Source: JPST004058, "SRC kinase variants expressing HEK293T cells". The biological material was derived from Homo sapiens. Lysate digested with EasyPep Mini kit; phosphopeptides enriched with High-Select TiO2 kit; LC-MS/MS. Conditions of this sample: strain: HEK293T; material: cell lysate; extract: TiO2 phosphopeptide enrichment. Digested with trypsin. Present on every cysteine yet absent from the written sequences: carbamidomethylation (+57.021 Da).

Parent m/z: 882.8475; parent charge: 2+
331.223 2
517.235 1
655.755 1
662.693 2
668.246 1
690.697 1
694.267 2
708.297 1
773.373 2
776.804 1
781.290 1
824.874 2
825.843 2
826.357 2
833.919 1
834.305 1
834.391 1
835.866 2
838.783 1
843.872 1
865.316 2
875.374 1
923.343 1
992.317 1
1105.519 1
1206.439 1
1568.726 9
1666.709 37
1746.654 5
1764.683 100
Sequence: TLTDEVNS[+79.9663]PDS[+79.9663]DRR [0.50]; anything else [0.50]
Neutral mass: 1763.680 Da
Fragment matches:
  331.223 y2
  992.317 y7
  773.373 b7
  923.343 b8-NH3
  1764.683 prec